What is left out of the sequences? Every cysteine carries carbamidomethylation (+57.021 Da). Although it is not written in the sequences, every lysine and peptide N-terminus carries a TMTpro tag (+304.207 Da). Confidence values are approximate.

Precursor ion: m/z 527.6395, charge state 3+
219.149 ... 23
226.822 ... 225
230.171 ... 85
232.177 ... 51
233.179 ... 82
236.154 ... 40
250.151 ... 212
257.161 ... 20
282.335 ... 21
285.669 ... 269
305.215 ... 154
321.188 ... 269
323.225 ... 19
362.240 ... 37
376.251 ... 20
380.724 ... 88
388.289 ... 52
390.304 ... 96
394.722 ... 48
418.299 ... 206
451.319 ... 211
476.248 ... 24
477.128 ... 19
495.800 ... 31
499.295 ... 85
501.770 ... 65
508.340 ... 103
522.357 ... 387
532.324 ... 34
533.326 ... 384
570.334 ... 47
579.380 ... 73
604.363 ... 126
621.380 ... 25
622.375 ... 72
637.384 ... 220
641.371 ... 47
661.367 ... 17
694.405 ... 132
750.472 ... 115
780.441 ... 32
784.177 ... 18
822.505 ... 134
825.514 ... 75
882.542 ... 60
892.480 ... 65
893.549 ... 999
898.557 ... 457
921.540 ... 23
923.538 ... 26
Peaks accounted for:
250.15	b(2)^2+
285.67	b(3)^2+
305.22	whole tag
321.19	b(4)^2+
362.24	b(1)
394.72	b(5)^2+
451.32	y(1)
499.30	b(2)
501.77	b(7)^2+
508.34	y(2)
570.33	b(3)
579.38	y(3)
641.37	b(4)
694.41	y(4)
Leading candidate: GHAAFVDAGK
Chance of being right: 99%
Modifications: only the fixed ones
Elemental formula: C59[13C]14H115N15[15N]4O19
Calculated monoisotopic mass: 1579.8968 Da
Error: -0.1 ppm
Intensity explained: 29%
Cleavages seen: 9 of 9
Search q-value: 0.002
Termini: one end was not made by the enzyme

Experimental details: The protease used was trypsin. The instrument was Orbitrap Fusion Lumos.